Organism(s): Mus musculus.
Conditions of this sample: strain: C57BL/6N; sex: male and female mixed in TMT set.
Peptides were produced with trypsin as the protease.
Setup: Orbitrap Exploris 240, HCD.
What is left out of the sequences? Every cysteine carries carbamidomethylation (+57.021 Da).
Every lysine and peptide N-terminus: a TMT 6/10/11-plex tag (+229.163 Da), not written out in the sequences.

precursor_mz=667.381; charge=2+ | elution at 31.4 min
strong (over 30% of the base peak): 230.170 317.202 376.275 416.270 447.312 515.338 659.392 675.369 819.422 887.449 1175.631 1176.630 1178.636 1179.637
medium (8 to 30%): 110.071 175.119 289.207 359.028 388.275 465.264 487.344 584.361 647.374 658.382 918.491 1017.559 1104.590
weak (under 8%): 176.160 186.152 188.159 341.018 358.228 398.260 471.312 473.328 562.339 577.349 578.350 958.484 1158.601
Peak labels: [(230.170, "tag ion"), (289.207, "a1+"), (317.202, "b1+"), (376.275, "y1+"), (388.275, "a2+"), (398.260, "b2-H2O+"), (416.270, "b2+"), (447.312, "y2+"), (487.344, "a3+"), (515.338, "b3+"), (562.339, "y3+"), (647.374, "a4+"), (659.392, "y4+"), (675.369, "b4+"), (819.422, "y5+"), (887.449, "b6+"), (918.491, "y6+"), (958.484, "b7+"), (1017.559, "y7+")]
Assignment: SVVCPDAK
Chance of being right: 99%
Alternative assignments: none found
Modified residues: only the fixed ones; Calculated monoisotopic mass: 1332.7477 Da; Intensity explained: 72%; Bond coverage: 7 of 7; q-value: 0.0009; Protein match: Progranulin (Grn, P28798); Observed mass: 1332.747 Da; Order taken from the database: none